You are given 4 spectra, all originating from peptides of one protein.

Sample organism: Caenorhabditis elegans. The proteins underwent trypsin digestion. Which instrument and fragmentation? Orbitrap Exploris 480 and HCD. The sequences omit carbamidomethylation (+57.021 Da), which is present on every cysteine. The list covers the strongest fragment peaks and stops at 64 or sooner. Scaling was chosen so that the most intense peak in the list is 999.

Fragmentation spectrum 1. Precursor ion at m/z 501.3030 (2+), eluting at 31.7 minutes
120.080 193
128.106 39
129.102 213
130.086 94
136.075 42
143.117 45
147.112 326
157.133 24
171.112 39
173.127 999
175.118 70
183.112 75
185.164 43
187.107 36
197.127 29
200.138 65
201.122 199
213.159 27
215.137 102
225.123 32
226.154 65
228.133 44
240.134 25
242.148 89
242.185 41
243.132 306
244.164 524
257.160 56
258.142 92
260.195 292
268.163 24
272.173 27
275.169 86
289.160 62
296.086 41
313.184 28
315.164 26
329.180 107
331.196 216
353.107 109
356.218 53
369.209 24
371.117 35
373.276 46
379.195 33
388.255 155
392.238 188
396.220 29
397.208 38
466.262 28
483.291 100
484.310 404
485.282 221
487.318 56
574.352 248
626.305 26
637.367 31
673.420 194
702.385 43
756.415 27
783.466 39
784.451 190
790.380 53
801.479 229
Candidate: SIQVSVLQK
Match probability: 0.99
Lower-ranked matches: none
Identified fragments: y1-H2O = 129.102 | y1-NH3 = 130.086 | y1 = 147.112 | a2 = 173.127 | b2-H2O = 183.112 | internal VL-CO = 185.164 | internal VS = 187.107 | internal QV-CO = 200.138 | b2 = 201.122 | internal VL = 213.159 | internal QV = 228.133 | internal IQ = 242.148 | y4 2+ = 244.164 | y2-H2O = 257.160 | y2-NH3 = 258.142 | y2 = 275.169 | internal QVS = 315.164 | b3 = 329.180 | y3 = 388.255 | y7-H2O 2+ = 392.238 | y4 = 487.318 | y5 = 574.352 | y6 = 673.420 | y7-H2O = 783.466 | y7-NH3 = 784.451 | y7 = 801.479

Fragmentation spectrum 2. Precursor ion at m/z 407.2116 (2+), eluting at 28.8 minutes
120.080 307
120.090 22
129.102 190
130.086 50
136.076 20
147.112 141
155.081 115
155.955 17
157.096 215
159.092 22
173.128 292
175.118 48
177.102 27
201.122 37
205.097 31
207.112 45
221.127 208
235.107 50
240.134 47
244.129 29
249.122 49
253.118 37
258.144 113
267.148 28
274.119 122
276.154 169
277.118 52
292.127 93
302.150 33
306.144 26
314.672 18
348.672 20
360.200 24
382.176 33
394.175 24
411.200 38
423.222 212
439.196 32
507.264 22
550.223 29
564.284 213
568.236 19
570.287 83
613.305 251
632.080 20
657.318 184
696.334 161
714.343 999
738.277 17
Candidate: VGSFFEK
Match probability: 0.99
Lower-ranked matches: none
Identified fragments: imm. F = 120.080 | a2 = 129.102 | y1-NH3 = 130.086 | y1 = 147.112 | b2 = 157.096 | internal SF-CO = 207.112 | internal SF = 235.107 | b3 = 244.129 | internal FE-CO = 249.122 | y2-H2O = 258.144 | internal GSF-H2O = 274.119 | y2 = 276.154 | internal FE = 277.118 | internal GSF = 292.127 | y6-H2O 2+ = 348.672 | internal SFF = 382.176 | y3 = 423.222 | internal GSFF = 439.196 | y4 = 570.287 | y5 = 657.318 | y6-H2O = 696.334 | y6 = 714.343

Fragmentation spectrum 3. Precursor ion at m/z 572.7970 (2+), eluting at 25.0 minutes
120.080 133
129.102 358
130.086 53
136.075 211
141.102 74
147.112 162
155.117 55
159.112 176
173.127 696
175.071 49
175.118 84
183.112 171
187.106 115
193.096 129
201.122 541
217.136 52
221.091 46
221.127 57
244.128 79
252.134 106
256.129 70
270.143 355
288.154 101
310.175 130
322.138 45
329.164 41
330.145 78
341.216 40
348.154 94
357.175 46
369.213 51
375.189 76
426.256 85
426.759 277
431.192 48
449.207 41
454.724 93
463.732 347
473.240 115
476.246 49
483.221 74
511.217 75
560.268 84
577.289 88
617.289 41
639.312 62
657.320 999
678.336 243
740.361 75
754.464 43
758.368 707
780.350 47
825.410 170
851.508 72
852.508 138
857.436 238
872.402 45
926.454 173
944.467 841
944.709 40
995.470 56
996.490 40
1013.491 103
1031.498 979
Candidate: ISSVTPSYYK
Match probability: 0.99
Lower-ranked matches: none
Identified fragments: y1-H2O = 129.102 | y1-NH3 = 130.086 | imm. Y = 136.075 | y1 = 147.112 | internal SV-CO = 159.112 | a2 = 173.127 | internal SS = 175.071 | b2-H2O = 183.112 | internal SV = 187.106 | b2 = 201.122 | b3-H2O = 270.143 | b3 = 288.154 | y2 = 310.175 | y5 2+ = 329.164 | internal PSY-H2O = 330.145 | internal PSY = 348.154 | b4-H2O = 369.213 | y8-H2O 2+ = 463.732 | y3 = 473.240 | internal PSYY = 511.217 | y4 = 560.268 | y5-H2O = 639.312 | y5 = 657.320 | y6-H2O = 740.361 | y6 = 758.368 | y7 = 857.436 | y8-H2O = 926.454 | y8 = 944.467 | y9-H2O = 1013.491 | y9 = 1031.498

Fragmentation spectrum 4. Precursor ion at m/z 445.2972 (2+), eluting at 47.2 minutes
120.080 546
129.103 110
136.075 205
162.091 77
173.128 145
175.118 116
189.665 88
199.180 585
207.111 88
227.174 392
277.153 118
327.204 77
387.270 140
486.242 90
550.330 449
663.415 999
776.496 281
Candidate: ILLYIVR
Match probability: 0.99
Lower-ranked matches: none
Identified fragments: imm. Y = 136.075 | y1 = 175.118 | a2 = 199.180 | b2 = 227.174 | internal LY = 277.153 | y3 = 387.270 | y4 = 550.330 | y5 = 663.415 | y6 = 776.496

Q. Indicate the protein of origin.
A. Abnormal embryogenesis protein 30 (emb-30, P34441).

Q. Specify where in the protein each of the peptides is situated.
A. ILLYIVR (517-523), VGSFFEK (658-664), ISSVTPSYYK (752-761), SIQVSVLQK (774-782).

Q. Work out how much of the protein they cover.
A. Coverage 3% (33/1027 residues).